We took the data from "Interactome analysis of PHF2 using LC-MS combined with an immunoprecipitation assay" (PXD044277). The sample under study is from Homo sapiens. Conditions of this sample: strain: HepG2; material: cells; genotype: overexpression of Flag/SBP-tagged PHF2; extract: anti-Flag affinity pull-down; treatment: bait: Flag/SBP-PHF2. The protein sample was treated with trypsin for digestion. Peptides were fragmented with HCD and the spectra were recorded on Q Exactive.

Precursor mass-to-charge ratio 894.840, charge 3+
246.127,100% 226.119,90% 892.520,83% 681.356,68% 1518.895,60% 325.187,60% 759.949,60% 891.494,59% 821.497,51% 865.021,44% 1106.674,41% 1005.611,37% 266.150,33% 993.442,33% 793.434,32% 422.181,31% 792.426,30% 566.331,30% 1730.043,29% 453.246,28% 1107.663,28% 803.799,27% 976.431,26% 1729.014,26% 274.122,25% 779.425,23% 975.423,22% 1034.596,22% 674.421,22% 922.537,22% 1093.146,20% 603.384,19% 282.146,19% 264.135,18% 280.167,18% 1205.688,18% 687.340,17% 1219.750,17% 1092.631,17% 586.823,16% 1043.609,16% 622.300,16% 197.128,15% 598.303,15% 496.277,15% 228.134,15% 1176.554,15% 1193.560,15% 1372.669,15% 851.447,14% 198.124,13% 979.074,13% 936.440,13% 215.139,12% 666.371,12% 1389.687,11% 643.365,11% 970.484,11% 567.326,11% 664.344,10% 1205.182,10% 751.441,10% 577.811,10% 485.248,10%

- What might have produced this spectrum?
  C(cam)LPQVQLDPLPTTLTLAFASQLKK [almost certain, 99%]

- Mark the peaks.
  y5 at 603.38, y6 at 674.42, y7 at 821.50, y8 at 892.52, y9 at 1005.61, y10 at 1106.67, y11 at 1219.75, y14 at 1518.90, y14²⁺ at 759.95, y16 at 1729.01, y16²⁺ at 865.02, y17²⁺ at 922.54, y18²⁺ at 979.07, y20²⁺ at 1092.63, y22²⁺ at 1205.18, y22³⁺ at 803.80, b2 at 274.12, b5 at 598.30, y14-NH3²⁺ at 751.44, y19-NH3²⁺ at 1034.60, a2 at 246.13, int(TL-H2O) at 197.13, int(PQ-CO) at 198.12, int(TL) at 215.14, int(PQ) at 226.12, int(QV) at 228.13, int(PQV) at 325.19, int(PQVQ) at 453.25, int(PQVQL) at 566.33, int(PQVQLD) at 681.36, y22²⁺ iso1 at 1205.69